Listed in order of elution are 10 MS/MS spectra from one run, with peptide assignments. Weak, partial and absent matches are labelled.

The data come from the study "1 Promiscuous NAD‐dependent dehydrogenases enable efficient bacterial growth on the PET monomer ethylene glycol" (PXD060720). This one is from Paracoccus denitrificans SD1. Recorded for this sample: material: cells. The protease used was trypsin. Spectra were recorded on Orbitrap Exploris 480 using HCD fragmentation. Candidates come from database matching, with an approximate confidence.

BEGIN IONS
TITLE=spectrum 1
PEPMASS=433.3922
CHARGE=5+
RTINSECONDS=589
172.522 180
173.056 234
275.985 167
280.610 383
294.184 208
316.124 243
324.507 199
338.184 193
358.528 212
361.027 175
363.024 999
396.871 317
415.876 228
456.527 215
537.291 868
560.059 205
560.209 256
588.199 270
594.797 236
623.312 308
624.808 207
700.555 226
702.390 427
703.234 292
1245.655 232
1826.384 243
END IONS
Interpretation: DDHGYDQSGDGGEKDGINRK, probability 90%
Modified residues: none
Bonds covered: 7 of 19
Stretches of unproven order: D1-Y5, Q7-S8, G11-K14, G16-K20
Fragment assignments:
173.056	int GD
294.184	y5++
358.528	y10+++
396.871	y11+++
415.876	y12+++
537.291	y10++
560.209	a5
588.199	b5
594.797	y11++
623.312	y12++
702.390	y6
703.234	b6

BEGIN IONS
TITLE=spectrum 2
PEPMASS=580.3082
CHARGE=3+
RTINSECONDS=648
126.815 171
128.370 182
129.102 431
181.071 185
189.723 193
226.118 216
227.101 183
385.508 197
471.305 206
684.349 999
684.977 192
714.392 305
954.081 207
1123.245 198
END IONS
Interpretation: DKKPEVEAGAGDAAKPR, probability 60%
Fragment assignments:
226.118	b2-H2O
227.101	b2-NH3
471.305	y4
684.349	y14++
714.392	y7

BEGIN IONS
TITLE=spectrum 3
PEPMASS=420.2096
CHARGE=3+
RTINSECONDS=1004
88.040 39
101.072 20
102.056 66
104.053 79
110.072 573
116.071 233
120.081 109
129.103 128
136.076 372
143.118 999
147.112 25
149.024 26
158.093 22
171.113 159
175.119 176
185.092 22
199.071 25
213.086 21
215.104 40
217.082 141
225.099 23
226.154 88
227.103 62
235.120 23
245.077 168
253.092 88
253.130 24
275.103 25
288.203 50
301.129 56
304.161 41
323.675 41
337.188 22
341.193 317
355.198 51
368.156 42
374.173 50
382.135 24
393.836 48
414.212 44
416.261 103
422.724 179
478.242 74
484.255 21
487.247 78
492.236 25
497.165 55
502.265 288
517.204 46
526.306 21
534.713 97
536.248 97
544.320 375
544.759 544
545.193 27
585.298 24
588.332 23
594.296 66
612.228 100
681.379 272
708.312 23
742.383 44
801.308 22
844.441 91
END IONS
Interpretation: AVDEYHQQLR, probability 99%
Modified residues: none
Bonds covered: 9 of 9
Stretches of unproven order: none
Fragment assignments:
88.040	Imm-D
101.072	Imm-Q
102.056	Imm-E
110.072	Imm-H
136.076	Imm-Y
143.118	a2
158.093	y1-NH3
171.113	b2
175.119	y1
215.104	int VD
217.082	int DE-CO
245.077	int DE
288.203	y2
301.129	int YH
341.193	y5++
416.261	y3
422.724	y6++
478.242	y7-H2O++
487.247	y7++
526.306	y4-H2O
536.248	y8-NH3++
544.320	y4
544.759	y8++
594.296	y9++
681.379	y5
844.441	y6

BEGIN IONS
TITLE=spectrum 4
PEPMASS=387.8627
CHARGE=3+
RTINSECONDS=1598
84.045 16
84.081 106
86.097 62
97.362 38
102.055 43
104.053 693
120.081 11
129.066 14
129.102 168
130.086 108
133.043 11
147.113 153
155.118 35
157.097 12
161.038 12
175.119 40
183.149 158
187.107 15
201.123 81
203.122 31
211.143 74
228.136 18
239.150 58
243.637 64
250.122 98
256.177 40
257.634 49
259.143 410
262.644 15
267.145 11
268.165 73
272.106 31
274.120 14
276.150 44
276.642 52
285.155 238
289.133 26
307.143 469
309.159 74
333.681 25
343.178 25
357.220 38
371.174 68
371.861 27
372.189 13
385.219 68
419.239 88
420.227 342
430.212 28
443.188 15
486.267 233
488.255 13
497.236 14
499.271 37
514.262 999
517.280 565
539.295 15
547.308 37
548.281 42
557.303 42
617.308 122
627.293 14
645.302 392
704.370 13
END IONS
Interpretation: VREEMPLGCK, probability 90%
Fragment assignments:
84.045	Imm-E-H2O
84.081	Imm-K-NH3
86.097	Imm-L/I
102.055	Imm-E
104.053	Imm-M
120.081	b2-NH3++
129.102	y1-H2O
130.086	y1-NH3
133.043	int GC-CO
147.113	y1
161.038	int GC
183.149	int PL-CO
211.143	int PL
239.150	b2-NH3
250.122	y2
256.177	b2
257.634	b4++
259.143	y5++
268.165	int PLG
274.120	int LGC
289.133	y3-H2O
307.143	y3
357.220	a3
371.174	int PLGC
385.219	b3
420.227	y4
486.267	a4
497.236	b4-NH3
514.262	b4
517.280	y5
617.308	a5
627.293	b5-H2O
645.302	b5

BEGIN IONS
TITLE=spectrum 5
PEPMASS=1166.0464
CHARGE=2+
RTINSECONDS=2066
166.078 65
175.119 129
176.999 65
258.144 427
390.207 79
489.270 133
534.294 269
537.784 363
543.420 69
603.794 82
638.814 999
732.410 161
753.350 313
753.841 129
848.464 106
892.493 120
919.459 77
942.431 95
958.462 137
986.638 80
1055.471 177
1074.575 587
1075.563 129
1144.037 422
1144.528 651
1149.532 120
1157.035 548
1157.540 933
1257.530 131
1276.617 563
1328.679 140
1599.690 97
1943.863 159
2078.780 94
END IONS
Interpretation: TGVIYYENDSDVNESRVQSR, probability 90%
Modified residues: none
Bonds covered: 9 of 19
Stretches of unproven order: T1-V3, I4-Y5, Y6-E7, N8-D9, S10-D11, V12-E14, S15-R16, Q18-S19
Fragment assignments:
175.119	y1
258.144	b3
390.207	y3
489.270	y4
534.294	b5
638.814	y11++
732.410	y6
753.350	y13++
958.462	y8-NH3
1055.471	b9
1074.575	y9
1157.035	precursor-H2O++
1157.540	precursor-NH3++
1257.530	b11
1276.617	y11
1599.690	b14
1943.863	y16-NH3

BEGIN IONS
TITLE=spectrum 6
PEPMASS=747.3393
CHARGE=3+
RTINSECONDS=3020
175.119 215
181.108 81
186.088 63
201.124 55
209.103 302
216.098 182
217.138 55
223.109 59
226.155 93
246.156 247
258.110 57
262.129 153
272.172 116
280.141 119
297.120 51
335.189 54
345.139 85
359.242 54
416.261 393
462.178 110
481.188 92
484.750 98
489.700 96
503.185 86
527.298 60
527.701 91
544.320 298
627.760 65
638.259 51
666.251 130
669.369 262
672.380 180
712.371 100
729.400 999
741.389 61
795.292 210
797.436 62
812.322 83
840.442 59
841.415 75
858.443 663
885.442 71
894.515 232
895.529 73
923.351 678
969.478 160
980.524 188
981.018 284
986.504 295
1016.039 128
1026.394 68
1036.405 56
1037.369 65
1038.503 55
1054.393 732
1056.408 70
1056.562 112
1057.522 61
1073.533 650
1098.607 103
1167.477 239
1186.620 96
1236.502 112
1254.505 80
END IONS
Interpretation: SYDHYEQMLSQEGQQGLAR, probability 99%
Modified residues: none
Bonds covered: 15 of 18
Stretches of unproven order: S1-H4
Fragment assignments:
175.119	y1
186.088	int GQ
201.124	int LS
216.098	int SQ
223.109	a2
246.156	y2
258.110	int EQ
345.139	int SQE
359.242	y3
416.261	y4
462.178	b7++
484.750	y9-H2O++
503.185	b4
527.298	y5-NH3
527.701	b8++
544.320	y5
627.760	b10++
638.259	a5
666.251	b5
672.380	y6
712.371	y7-NH3
729.400	y7
795.292	b6
840.442	y8-H2O
841.415	y8-NH3
858.443	y8
923.351	b7
969.478	y9-NH3
986.504	y9
1026.394	a8
1037.369	b8-NH3
1054.393	b8
1073.533	y10
1167.477	b9
1186.620	y11
1236.502	b10-H2O
1254.505	b10

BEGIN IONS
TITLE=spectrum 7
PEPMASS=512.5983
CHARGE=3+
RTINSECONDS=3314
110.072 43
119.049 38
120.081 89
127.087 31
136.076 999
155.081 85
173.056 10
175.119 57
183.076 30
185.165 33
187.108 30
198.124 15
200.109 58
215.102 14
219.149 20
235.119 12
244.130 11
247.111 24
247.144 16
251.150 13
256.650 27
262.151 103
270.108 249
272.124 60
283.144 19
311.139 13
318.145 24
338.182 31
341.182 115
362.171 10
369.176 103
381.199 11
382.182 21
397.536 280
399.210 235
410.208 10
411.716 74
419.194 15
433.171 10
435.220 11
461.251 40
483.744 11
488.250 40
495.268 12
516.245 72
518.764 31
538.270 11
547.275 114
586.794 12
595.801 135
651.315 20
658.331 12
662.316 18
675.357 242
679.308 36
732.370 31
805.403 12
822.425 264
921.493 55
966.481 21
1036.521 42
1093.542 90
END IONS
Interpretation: VIGWNPHPEMLSR, probability 90%
Modified residues: none
Bonds covered: 6 of 12
Stretches of unproven order: V1-I2, G3-N5, P8-L11
Fragment assignments:
110.072	Imm-H
175.119	y1
185.165	a2
262.151	y2
435.220	y7++
483.744	y8++
662.316	y11++
732.370	y6
966.481	y8

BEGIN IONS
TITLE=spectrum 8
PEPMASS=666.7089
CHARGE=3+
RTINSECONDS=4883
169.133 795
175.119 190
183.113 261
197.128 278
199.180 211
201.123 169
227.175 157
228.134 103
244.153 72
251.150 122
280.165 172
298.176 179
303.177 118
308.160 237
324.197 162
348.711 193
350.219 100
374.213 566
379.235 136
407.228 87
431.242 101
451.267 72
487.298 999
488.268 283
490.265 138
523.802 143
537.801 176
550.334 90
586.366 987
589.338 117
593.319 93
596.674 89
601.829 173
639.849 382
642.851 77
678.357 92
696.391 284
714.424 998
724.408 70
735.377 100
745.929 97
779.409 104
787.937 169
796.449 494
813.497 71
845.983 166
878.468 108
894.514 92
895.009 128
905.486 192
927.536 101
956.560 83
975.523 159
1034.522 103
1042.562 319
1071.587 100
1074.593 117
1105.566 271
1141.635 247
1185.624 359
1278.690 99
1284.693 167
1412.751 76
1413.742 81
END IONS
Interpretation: [-17.0265]-QVPVTVLHVDNVQVIAQR, probability 99%
Modified residues: cyclisation to pyroglutamate on the N-terminus
Bonds covered: 16 of 17
Stretches of unproven order: Q1-V2
Fragment assignments:
169.133	int VP-CO
175.119	y1
183.113	a2
197.128	int VP
201.123	int VT
228.134	int VQ
244.153	y4++
251.150	int LH
280.165	a3
298.176	int PVT
303.177	y2
308.160	b3
350.219	int VLH
374.213	y3
379.235	a4
407.228	b4
451.267	int TVLH
487.298	y4
490.265	b5-H2O
586.366	y5
589.338	b6-H2O
593.319	b11++
596.674	y16+++
639.849	y11++
642.851	b12++
696.391	y12++
714.424	y6
745.929	y13++
787.937	y14-NH3++
796.449	y14++
813.497	y7
845.983	y15++
894.514	y16++
895.009	y16++ M+1
927.536	y8
956.560	b9
1042.562	y9
1071.587	b10
1141.635	y10
1185.624	b11
1278.690	y11
1284.693	b12
1412.751	b13
1413.742	b13 M+1

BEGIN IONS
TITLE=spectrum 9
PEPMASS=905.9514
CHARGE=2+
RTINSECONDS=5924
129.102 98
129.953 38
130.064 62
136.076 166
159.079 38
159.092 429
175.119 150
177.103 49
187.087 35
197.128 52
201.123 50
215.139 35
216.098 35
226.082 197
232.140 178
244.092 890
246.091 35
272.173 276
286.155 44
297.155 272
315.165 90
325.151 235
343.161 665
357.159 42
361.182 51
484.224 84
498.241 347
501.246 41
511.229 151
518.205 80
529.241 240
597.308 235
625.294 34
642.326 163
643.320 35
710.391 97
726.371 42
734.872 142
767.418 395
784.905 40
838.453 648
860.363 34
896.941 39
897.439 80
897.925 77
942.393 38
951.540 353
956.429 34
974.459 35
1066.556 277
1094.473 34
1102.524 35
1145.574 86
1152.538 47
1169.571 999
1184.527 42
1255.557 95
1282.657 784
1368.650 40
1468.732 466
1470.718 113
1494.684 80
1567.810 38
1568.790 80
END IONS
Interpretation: ENVWLCDIAGLVHEGR, probability 90%
Fragment assignments:
159.092	Imm-W
175.119	y1
216.098	a2
226.082	b2-H2O
232.140	y2
244.092	b2
286.155	int VW
315.165	a3
325.151	b3-H2O
343.161	b3
361.182	y3
498.241	y4
501.246	a4
511.229	b4-H2O
518.205	int WLCD
529.241	b4
597.308	y5
625.294	b5-NH3
642.326	b5
710.391	y6
734.872	y13++
767.418	y7
838.453	y8
860.363	b7
896.941	precursor-H2O++
897.439	precursor-NH3++
951.540	y9
956.429	b8-NH3
1066.556	y10
1152.538	y11-NH3
1169.571	y11
1282.657	y12
1468.732	y13
1567.810	y14

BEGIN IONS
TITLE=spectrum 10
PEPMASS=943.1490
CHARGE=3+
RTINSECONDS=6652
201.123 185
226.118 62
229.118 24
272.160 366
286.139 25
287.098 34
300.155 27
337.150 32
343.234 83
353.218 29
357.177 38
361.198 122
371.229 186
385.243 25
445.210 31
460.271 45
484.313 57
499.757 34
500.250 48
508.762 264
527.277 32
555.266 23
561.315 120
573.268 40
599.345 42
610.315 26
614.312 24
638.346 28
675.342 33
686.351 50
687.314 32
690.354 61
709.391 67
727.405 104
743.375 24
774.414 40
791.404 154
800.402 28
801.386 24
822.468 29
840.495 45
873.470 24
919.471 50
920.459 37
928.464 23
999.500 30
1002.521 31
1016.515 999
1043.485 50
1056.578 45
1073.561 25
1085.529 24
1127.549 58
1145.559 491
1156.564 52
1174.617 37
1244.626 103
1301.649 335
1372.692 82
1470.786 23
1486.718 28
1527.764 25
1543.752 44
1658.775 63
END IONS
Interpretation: SLAVLDGAICLLDGNAGVEPQTETVWR, probability 90%
Fragment assignments:
201.123	b2
226.118	int PQ
229.118	int LD
272.160	b3
286.139	int LDG
287.098	int DGN
343.234	a4
353.218	b4-H2O
357.177	int LDGA
361.198	y2
371.229	b4
445.210	int CLLD
460.271	y3
484.313	b5
499.757	y8-H2O++
500.250	y8-NH3++
508.762	y8++
561.315	y4
599.345	b6
638.346	b7-H2O
690.354	y5
709.391	b8-H2O
727.405	b8
791.404	y6
822.468	b9-H2O
919.471	y7
1016.515	y8
1056.578	b11
1127.549	y9-H2O
1145.559	y9
1244.626	y10
1301.649	y11
1372.692	y12
1486.718	y13
1543.752	y14
1658.775	y15